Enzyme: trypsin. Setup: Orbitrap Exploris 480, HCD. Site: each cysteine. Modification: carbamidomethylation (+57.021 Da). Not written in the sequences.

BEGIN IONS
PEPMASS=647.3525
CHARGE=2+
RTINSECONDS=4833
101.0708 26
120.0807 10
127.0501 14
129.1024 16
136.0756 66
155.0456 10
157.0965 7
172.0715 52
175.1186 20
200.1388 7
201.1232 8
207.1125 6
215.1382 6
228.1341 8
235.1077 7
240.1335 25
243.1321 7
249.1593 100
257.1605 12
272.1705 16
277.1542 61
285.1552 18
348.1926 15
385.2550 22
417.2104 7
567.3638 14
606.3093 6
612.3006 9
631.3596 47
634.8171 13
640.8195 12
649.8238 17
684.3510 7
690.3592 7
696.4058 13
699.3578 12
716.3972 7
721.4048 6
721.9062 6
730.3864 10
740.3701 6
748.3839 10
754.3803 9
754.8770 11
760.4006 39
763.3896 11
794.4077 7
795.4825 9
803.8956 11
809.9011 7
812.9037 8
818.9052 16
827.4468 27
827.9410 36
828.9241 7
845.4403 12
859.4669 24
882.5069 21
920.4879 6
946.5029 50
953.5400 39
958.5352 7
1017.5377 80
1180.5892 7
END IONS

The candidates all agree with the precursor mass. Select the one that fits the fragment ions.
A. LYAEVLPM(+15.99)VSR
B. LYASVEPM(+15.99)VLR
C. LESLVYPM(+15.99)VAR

The answer is B. Matching the b and y ions to the spectrum gives 6 for A, 8 for B and 3 for C.

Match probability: 90%
Labelled peaks: imm(Y) = 136.0756, y1 = 175.1186, internal YA-CO = 207.1125, internal YA = 235.1077, a2 = 249.1593, b2 = 277.1542, b3 = 348.1926, b4-H2O = 417.2104, y5-CH4SO = 567.3638, y5 = 631.3596, y6-CH4SO = 696.4058, y7 = 859.4669, y8-CH4SO = 882.5069, y8 = 946.5029, y9-CH4SO = 953.5400, y9 = 1017.5377, y10 = 1180.5892